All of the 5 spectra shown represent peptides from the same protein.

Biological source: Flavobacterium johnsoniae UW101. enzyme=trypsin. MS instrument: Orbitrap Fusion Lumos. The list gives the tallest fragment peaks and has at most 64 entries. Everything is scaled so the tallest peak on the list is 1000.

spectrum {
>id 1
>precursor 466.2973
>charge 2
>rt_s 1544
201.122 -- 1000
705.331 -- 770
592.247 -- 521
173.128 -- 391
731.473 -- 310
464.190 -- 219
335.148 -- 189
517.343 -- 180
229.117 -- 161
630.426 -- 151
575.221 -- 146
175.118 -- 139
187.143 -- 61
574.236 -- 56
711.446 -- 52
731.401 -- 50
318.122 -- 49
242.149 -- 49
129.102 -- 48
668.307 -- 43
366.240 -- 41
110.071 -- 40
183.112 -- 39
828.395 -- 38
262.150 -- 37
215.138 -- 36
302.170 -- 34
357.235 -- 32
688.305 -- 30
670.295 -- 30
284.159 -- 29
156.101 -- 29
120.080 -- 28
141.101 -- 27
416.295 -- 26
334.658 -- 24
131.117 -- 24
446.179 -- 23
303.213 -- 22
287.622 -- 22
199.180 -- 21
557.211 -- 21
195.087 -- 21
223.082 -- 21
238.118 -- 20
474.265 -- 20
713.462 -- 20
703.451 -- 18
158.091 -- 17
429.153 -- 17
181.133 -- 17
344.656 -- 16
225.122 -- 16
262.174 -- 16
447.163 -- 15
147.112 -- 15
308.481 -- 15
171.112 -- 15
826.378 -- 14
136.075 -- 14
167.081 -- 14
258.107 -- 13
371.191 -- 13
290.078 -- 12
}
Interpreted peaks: 158.09 [y1-NH3], 173.13 [a2], 175.12 [y1], 183.11 [b2-H2O], 187.14 [int. LT-CO], 201.12 [b2], 215.14 [int. LT], 284.16 [b3-H2O], 302.17 [b3], 303.21 [y2], 357.24 [y6-H2O²⁺], 366.24 [y6²⁺], 416.30 [y3], 517.34 [y4], 630.43 [y5], 713.46 [y6-H2O], 731.47 [y6]
Ranked matches:
- SLTLTLKR | 0.99

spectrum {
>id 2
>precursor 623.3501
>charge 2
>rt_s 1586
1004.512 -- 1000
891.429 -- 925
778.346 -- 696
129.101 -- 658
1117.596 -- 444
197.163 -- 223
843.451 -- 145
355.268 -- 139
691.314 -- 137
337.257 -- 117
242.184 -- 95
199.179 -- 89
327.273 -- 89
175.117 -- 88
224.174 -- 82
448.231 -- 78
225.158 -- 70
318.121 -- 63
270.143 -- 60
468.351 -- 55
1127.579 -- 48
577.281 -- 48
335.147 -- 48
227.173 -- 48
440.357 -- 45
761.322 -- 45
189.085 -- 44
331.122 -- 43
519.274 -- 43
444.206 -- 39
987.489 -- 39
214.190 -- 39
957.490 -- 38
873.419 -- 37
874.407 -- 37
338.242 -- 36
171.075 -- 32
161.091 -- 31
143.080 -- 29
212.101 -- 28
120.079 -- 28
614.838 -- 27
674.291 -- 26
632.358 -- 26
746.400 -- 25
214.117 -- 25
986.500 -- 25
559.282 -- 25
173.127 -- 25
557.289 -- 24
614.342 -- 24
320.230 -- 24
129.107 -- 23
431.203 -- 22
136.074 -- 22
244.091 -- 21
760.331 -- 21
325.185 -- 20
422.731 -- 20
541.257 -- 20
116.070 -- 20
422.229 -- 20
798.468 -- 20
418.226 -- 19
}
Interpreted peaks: 175.12 [y1], 199.18 [int. LI-CO], 214.19 [a2], 224.17 [b2-H2O], 225.16 [b2-NH3], 227.17 [int. LI], 242.18 [b2], 244.09 [int. NE], 318.12 [y2-NH3], 327.27 [a3], 331.12 [int. SNE], 335.15 [y2], 337.26 [b3-H2O], 338.24 [b3-NH3], 355.27 [b3], 431.20 [y3-NH3], 440.36 [a4], 444.21 [int. LSNE], 448.23 [y3], 468.35 [b4], 614.34 [prec-H2O²⁺], 614.84 [prec-NH3²⁺], 674.29 [y5-NH3], 691.31 [y5], 760.33 [y6-H2O], 761.32 [y6-NH3], 778.35 [y6], 798.47 [b7], 873.42 [y7-H2O], 874.41 [y7-NH3], 891.43 [y7], 986.50 [y8-H2O], 987.49 [y8-NH3], 1004.51 [y8], 1117.60 [y9]
Ranked matches:
- KLILSNEIC(cam)R | 0.99

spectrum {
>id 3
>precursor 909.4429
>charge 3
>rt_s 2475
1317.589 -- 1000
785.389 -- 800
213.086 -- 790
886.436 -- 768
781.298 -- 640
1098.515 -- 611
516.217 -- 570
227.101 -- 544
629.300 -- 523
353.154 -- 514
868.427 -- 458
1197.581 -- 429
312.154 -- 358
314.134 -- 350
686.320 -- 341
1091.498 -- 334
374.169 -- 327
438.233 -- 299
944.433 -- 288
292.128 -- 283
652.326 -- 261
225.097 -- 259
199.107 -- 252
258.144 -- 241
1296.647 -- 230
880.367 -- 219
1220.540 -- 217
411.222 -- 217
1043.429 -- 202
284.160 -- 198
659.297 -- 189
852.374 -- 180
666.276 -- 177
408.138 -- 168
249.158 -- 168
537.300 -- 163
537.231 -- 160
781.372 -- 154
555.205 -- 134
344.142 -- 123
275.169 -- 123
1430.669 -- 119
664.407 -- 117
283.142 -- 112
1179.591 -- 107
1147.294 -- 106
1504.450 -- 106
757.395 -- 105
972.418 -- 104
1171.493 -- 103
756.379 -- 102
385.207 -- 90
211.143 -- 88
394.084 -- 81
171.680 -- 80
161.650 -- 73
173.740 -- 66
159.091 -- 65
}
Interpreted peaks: 199.11 [int. TP], 211.14 [int. LP], 213.09 [int. PD], 225.10 [b2], 227.10 [int. PE], 258.14 [y2-NH3], 275.17 [y2], 292.13 [int. QY], 312.15 [int. PDV], 314.13 [int. TPD], 344.14 [int. EDV], 353.15 [b3], 374.17 [int. PEF], 408.14 [int. YED], 411.22 [int. PDVV], 438.23 [y3], 516.22 [b4], 537.23 [int. PEFY], 537.30 [y4], 555.21 [int. FYED], 629.30 [b5], 652.33 [y5], 659.30 [y10²⁺], 666.28 [int. PEFYE], 686.32 [b6], 757.40 [a7], 781.30 [int. PEFYED], 781.37 [y6], 785.39 [b7], 868.43 [b8-H2O], 886.44 [b8], 944.43 [y7], 1091.50 [y8], 1098.52 [b10], 1197.58 [b11], 1220.54 [y9], 1296.65 [b12], 1317.59 [y10], 1430.67 [y11]
Ranked matches:
- SHQYIGVTPDVVLPEFYEDVYQK | 0.99

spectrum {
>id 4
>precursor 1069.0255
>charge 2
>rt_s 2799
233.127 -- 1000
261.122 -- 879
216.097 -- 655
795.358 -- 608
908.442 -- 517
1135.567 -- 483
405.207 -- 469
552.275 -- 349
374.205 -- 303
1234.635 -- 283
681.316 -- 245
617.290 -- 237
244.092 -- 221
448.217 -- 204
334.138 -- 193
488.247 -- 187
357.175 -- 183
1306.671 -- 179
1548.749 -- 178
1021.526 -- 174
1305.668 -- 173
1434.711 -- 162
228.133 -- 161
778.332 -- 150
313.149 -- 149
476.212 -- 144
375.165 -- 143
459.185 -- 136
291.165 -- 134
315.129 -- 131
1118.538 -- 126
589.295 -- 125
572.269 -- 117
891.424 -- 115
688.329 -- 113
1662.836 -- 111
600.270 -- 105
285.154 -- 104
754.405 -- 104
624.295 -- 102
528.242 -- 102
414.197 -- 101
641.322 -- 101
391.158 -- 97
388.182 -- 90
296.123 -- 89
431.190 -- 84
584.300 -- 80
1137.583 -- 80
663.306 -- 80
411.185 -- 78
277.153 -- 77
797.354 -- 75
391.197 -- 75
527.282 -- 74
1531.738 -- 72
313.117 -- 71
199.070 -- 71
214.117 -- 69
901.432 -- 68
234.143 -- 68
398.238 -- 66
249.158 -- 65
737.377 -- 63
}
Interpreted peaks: 199.07 [b2-NH3], 214.12 [int. VN], 216.10 [b2], 228.13 [int. LN], 233.13 [int. PY-CO], 234.14 [y2], 244.09 [int. NE], 249.16 [int. YL-CO], 261.12 [int. PY], 277.15 [int. YL], 285.15 [a3], 291.17 [y3], 296.12 [b3-NH3], 313.15 [b3], 315.13 [int. NEA], 357.18 [int. LNE], 374.21 [int. PYL], 375.17 [int. NPY], 388.18 [y4-NH3], 391.16 [int. NEF], 391.20 [int. YLN], 398.24 [int. AVNI], 405.21 [y4], 414.20 [int. NEAV], 448.22 [a4], 459.19 [b4-NH3], 476.21 [b4], 488.25 [int. NPYL], 552.28 [y5], 572.27 [b5-NH3], 589.30 [b5], 617.29 [int. PYLNE], 663.31 [y6-H2O], 681.32 [y6], 688.33 [int. PYLNEA], 778.33 [y7-NH3], 795.36 [y7], 891.42 [y8-NH3], 908.44 [y8], 1021.53 [y9], 1118.54 [y10-NH3], 1135.57 [y10], 1234.64 [y11], 1305.67 [y12], 1306.67 [y12+i], 1434.71 [y13], 1531.74 [y14-NH3], 1548.75 [y14]
Ranked matches:
- TNPYLNEAVNIINEFNGSK | 0.99

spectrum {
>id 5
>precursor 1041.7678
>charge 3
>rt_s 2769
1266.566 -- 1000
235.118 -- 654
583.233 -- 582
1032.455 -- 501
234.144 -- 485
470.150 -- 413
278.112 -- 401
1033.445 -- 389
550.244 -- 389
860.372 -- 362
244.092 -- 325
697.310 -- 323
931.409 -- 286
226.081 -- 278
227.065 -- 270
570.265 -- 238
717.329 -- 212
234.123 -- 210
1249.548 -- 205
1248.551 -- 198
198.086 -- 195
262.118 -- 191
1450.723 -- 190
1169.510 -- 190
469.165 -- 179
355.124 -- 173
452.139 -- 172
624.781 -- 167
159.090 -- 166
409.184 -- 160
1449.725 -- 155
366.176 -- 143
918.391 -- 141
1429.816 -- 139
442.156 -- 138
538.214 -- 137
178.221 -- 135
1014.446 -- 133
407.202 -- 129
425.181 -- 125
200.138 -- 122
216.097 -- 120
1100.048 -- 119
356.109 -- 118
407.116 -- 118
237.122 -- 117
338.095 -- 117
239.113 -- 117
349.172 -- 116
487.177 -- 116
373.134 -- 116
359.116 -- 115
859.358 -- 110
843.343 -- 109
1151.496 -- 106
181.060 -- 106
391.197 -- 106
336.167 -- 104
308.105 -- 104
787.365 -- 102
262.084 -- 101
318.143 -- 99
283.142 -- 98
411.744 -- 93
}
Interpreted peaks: 216.10 [a2], 226.08 [b2-H2O], 227.07 [b2-NH3], 234.12 [int. NF-CO], 234.14 [y2], 235.12 [int. PH], 239.11 [int. HT], 244.09 [b2], 262.08 [int. C(cam)T], 262.12 [int. NF], 278.11 [int. YN], 308.11 [int. FC(cam)], 336.17 [int. PHT], 349.17 [y3], 355.12 [b3-H2O], 356.11 [b3-NH3], 359.12 [int. DEN], 373.13 [b3], 391.20 [int. NLY], 407.20 [int. PHTA], 409.18 [int. NFF], 425.18 [int. YNF], 469.17 [b4-H2O], 470.15 [b4-NH3], 487.18 [b4], 550.24 [y5], 570.27 [int. PHTAY], 583.23 [b5-NH3], 624.78 [y11-H2O²⁺], 697.31 [y6], 717.33 [int. PHTAYF], 843.34 [y7-NH3], 859.36 [b7-H2O], 860.37 [y7], 931.41 [y8], 1014.45 [y9-H2O], 1032.46 [y9], 1151.50 [y10-H2O], 1169.51 [y10], 1248.55 [y11-H2O], 1249.55 [y11-NH3], 1266.57 [y11]
Ranked matches:
- QDENLYNFFC(cam)TYFDPHTAYFSNDSK | 0.99

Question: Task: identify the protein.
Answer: C-terminal processing peptidase (Fjoh_2561, A5FGS8).

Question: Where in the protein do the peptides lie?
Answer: KLILSNEICR (184-193), QDENLYNFFCTYFDPHTAYFSNDSK (204-228), SLTLTLKR (308-315), SHQYIGVTPDVVLPEFYEDVYQK (508-530), TNPYLNEAVNIINEFNGSK (658-676).

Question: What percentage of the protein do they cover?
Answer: 13% of the protein: 85 of 676 residues.